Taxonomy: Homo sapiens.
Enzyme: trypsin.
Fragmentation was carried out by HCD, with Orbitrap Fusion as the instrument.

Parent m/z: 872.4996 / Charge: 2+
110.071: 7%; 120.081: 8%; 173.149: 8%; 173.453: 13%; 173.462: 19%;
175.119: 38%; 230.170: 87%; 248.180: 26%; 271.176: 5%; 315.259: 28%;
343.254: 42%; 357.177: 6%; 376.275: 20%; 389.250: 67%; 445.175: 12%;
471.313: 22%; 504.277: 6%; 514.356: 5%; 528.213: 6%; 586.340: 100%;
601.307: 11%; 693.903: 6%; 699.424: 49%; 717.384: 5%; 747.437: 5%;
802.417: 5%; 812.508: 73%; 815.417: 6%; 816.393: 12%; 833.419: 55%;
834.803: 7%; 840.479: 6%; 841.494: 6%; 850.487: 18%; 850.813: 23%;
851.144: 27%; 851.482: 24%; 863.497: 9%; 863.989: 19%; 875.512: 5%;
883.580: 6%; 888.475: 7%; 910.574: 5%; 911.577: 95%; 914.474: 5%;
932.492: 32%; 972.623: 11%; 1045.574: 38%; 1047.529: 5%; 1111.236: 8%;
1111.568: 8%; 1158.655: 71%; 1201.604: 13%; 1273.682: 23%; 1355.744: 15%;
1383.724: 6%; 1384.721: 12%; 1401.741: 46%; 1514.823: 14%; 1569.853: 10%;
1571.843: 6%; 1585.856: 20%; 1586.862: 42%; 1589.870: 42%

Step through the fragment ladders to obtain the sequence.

Precursor m/z 872.4996 at 2+ works out to 1742.985 Da neutral mass.

y-ion ladder, read starting at the C-terminus, from H2O plus a proton (19.018):
y1 175.119: +156.101 = R
y3 389.250: +214.131 = perhaps L/I + T (order unknown)
y4 504.277: +115.027 = D
y 833.419: +329.142 = a stretch that the mass alone does not identify
y 932.492: +99.073 = V
y 1045.574: +113.082 = L/I
y 1158.655: +113.081 = L/I
y 1273.682: +115.027 = D
y 1401.741: +128.059 = Q
Interval from the last y ion to the full peptide (MH+): 342.25 = L/I with the terminal +229.16

b ladder, starting at 1.007 for a proton, read from the N-terminus:
b1 343.254: +342.247 = L/I with the terminal +229.16
b2 471.313: +128.059 = Q
b3 586.340: +115.027 = D
b4 699.424: +113.084 = L/I
b5 812.508: +113.084 = L/I
b6 911.577: +99.069 = V
b 1355.744: +444.167 = a stretch that the mass alone does not identify
End of the b ladder to MH+ - H2O: 370.24 = a stretch that the mass alone does not identify

The steps fix [TMT6plex]-LQDLLV<gap 329.142>D<gap 214.131>R, where a mass stands for residues that they leave open. L is written for L/I.

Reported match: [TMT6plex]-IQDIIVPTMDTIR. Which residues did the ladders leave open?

The gap of 329.142 is PTM, calculated 329.141.
The gap of 214.131 is TI, calculated 214.132.
The whole peptide comes to 1742.980 Da, against 1742.985 measured.

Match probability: 99%
Explained peaks:
175.119: y1+
389.250: y3+
504.277: y4+
833.419: y7+
932.492: y8+
1045.574: y9+
1158.655: y10+
1273.682: y11+
1401.741: y12+
343.254: b1+
471.313: b2+
586.340: b3+
699.424: b4+
812.508: b5+
911.577: b6+
1355.744: b10+
271.176: y2-NH3+
816.393: y7-NH3+
914.474: y8-H2O+
1383.724: y12-H2O+
1384.721: y12-NH3+
315.259: a1+
883.580: a6+
863.497: precursor-H2O++
863.989: precursor-NH3++
357.177: int(QDI)
445.175: int(PTMD)
230.170: cleaved tag